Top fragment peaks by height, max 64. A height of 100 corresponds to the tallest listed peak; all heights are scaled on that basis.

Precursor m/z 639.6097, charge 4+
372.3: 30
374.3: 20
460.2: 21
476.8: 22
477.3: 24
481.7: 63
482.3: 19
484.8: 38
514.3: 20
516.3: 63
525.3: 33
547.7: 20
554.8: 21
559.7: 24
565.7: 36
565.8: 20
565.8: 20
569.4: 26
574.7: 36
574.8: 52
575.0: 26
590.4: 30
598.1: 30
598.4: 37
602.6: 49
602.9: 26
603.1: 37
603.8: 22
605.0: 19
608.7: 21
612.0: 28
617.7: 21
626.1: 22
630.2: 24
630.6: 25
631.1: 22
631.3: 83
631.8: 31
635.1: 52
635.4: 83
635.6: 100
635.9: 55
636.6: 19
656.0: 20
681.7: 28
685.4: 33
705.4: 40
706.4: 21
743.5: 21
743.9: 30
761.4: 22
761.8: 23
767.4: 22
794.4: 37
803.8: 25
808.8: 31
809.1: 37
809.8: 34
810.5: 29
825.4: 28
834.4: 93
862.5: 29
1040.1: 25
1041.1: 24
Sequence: KKQEKTPKTPKGPSSVEDIKAKM (confidence 99%)
Monoisotopic mass: 2554.4153 Da
Mass error: -2.2 ppm
Intensity explained: 30%
Bonds covered: 10 of 22
Organism: Homo sapiens
Neutral mass: 2554.410 Da
Peptide ends: one end was not made by the enzyme
Residues whose order the peaks leave open: K1-E4, K5-T6, P7-K8, P10-K11, P13-V16, K20-M23
Interpreted peaks:
372.3: 30 (b6++)
374.3: 20 (none)
460.2: 21 (y4-NH3+)
476.8: 22 (none)
477.3: 24 (y4+)
481.7: 63 (none)
482.3: 19 (none)
484.8: 38 (b8++)
514.3: 20 (b4+)
516.3: 63 (none)
525.3: 33 (none)
547.7: 20 (none)
554.8: 21 (none)
559.7: 24 (none)
565.7: 36 (none)
565.8: 20 (none)
565.8: 20 (none)
569.4: 26 (none)
574.7: 36 (none)
574.8: 52 (none)
575.0: 26 (none)
590.4: 30 (y5+)
598.1: 30 (none)
598.4: 37 (none)
602.6: 49 (none)
602.9: 26 (none)
603.1: 37 (y11++)
603.8: 22 (none)
605.0: 19 (none)
608.7: 21 (none)
612.0: 28 (none)
617.7: 21 (none)
626.1: 22 (none)
630.2: 24 (none)
630.6: 25 (none)
631.1: 22 (none)
631.3: 83 (y12++)
631.8: 31 (none)
635.1: 52 (none)
635.4: 83 (prec-H2O++++)
635.6: 100 (none)
635.9: 55 (none)
636.6: 19 (none)
656.0: 20 (none)
681.7: 28 (none)
685.4: 33 (none)
705.4: 40 (y6+)
706.4: 21 (y6+ 13C)
743.5: 21 (b6+)
743.9: 30 (y14++)
761.4: 22 (none)
761.8: 23 (none)
767.4: 22 (none)
794.4: 37 (y15++)
803.8: 25 (none)
808.8: 31 (none)
809.1: 37 (none)
809.8: 34 (none)
810.5: 29 (none)
825.4: 28 (none)
834.4: 93 (y7+)
862.5: 29 (none)
1040.1: 25 (b19++)
1041.1: 24 (none)

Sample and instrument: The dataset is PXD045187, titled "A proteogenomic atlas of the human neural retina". Sample source (organism): Homo sapiens. The proteins were cleaved with chymotrypsin. Measured on timsTOF Pro 2. Low-resolution MS/MS; allow 0.5 m/z on fragment masses.